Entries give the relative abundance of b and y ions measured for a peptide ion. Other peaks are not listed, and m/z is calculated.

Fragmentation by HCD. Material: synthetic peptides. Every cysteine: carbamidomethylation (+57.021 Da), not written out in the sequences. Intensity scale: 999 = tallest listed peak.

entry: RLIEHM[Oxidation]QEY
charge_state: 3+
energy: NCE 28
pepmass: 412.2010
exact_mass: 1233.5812
MZ: [182.0812, 270.1924, 325.1927, 383.2765, 398.7104, 462.7396, 512.3191, 527.2609, 649.3780, 796.4134]
intensity: [999, 218, 309, 99, 558, 691, 125, 476, 281, 98]
ann: ["y1", "b2", "b5 2+", "b3", "b6 2+", "b7 2+", "b4", "b8 2+", "b5", "b6"]

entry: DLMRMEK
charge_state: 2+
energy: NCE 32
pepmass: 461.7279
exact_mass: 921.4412
MZ: [147.1128, 229.1183, 276.1554, 347.6724, 404.2144, 407.1959, 516.2599, 563.2970, 647.3004, 694.3375, 776.3430, 807.4216]
intensity: [713, 207, 46, 79, 398, 54, 166, 160, 170, 999, 391, 37]
ann: ["y1", "b2", "y2", "y5 2+", "y6 2+", "y3", "b4", "y4", "b5", "y5", "b6", "y6"]

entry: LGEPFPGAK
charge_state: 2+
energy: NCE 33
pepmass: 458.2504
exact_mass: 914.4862
MZ: [147.1128, 171.1128, 218.1499, 260.1499, 275.1714, 300.1554, 308.6763, 372.2242, 397.2082, 519.2925, 544.2766, 616.3453, 745.3879, 802.4094]
intensity: [145, 434, 23, 9, 45, 135, 166, 999, 12, 101, 6, 671, 53, 347]
ann: ["y1", "b2", "y2", "y5 2+", "y3", "b3", "y6 2+", "y4", "b4", "y5", "b5", "y6", "y7", "y8"]

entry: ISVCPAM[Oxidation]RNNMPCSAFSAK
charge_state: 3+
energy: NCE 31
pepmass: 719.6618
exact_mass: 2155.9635
MZ: [147.1128, 201.1234, 218.1499, 300.1918, 305.1819, 434.2051, 452.2504, 460.2224, 523.2875, 610.3195, 765.3365, 800.8551, 849.3815, 867.4029, 929.3968, 970.4177, 978.9310, 1022.4470]
intensity: [120, 230, 55, 21, 101, 27, 80, 44, 22, 62, 53, 92, 999, 232, 317, 17, 125, 185]
ann: ["y1", "b2", "y2", "b3", "y3", "y8 2+", "y4", "b4", "y5", "y6", "y13 2+", "y14 2+", "y15 2+", "y8", "y16 2+", "b17 2+", "y17 2+", "y18 2+"]

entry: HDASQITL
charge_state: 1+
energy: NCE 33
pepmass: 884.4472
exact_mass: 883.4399
MZ: [233.1496, 253.0931, 324.1302, 411.1623, 539.2208, 652.3049, 753.3526]
intensity: [34, 871, 432, 327, 999, 879, 240]
ann: ["y2", "b2", "b3", "b4", "b5", "b6", "b7"]

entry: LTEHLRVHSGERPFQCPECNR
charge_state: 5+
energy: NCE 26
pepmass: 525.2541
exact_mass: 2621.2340
MZ: [175.1190, 215.1390, 225.0999, 289.1619, 329.5225, 338.1476, 344.1816, 375.7165, 418.1629, 449.1925, 472.5883, 481.2405, 493.7802, 537.2961, 553.9620, 578.2351, 591.9230, 596.6482, 630.3282, 649.9917, 675.2879, 676.9795, 708.3787, 714.6742, 725.3569, 760.3605, 775.3354, 803.3747, 818.8514, 830.4393, 835.3185, 849.4941, 887.3809, 894.4686, 974.4839]
intensity: [35, 38, 25, 87, 5, 218, 5, 6, 23, 690, 6, 41, 47, 11, 72, 146, 7, 999, 11, 818, 345, 12, 7, 26, 63, 39, 12, 14, 24, 18, 16, 8, 6, 40, 6]
ann: ["y1", "b2", "y3 2+", "y2", "b8 3+", "y5 2+", "b3", "b6 2+", "y6 2+", "y3", "b12 3+", "b4", "b8 2+", "b9 2+", "b14 3+", "y4", "y14 3+", "b15 3+", "b11 2+", "b16 3+", "y5", "y16 3+", "b12 2+", "y17 3+", "b18 3+", "y18 3+", "y12 2+", "y19 3+", "y13 2+", "b14 2+", "y6", "b7", "y14 2+", "b15 2+", "b16 2+"]

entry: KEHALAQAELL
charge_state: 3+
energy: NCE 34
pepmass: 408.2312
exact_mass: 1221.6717
MZ: [132.1019, 245.1860, 258.1448, 290.1661, 325.6847, 389.7140, 395.2037, 425.2325, 466.2408, 489.7538, 579.3250, 650.3621, 778.4206, 849.4577, 978.5003]
intensity: [999, 223, 56, 20, 99, 260, 32, 227, 51, 47, 75, 124, 85, 98, 66]
ann: ["y1", "y2", "b2", "b5 2+", "b6 2+", "b7 2+", "b3", "b8 2+", "b4", "b9 2+", "b5", "b6", "b7", "b8", "b9"]

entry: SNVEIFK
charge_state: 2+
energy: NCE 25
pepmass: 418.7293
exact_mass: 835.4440
MZ: [147.1128, 202.0822, 294.1812, 301.1506, 318.1918, 375.2133, 407.2653, 430.1932, 536.3079, 543.2773, 635.3763, 690.3457, 749.4192]
intensity: [305, 703, 475, 81, 44, 30, 500, 50, 607, 15, 999, 7, 157]
ann: ["y1", "b2", "y2", "b3", "y5 2+", "y6 2+", "y3", "b4", "y4", "b5", "y5", "b6", "y6"]

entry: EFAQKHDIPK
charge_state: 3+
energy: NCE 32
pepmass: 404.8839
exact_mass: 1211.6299
MZ: [147.1128, 244.1656, 277.1183, 305.1714, 357.2496, 369.2189, 433.2481, 468.7667, 472.2766, 485.2431, 533.7695, 542.3009, 604.3090, 609.3355, 737.4304, 865.4890, 969.4789]
intensity: [316, 999, 21, 90, 142, 74, 27, 171, 112, 8, 18, 28, 57, 194, 126, 11, 10]
ann: ["y1", "y2", "b2", "y5 2+", "y3", "y6 2+", "y7 2+", "y8 2+", "y4", "b8 2+", "b9 2+", "y9 2+", "b5", "y5", "y6", "y7", "b8"]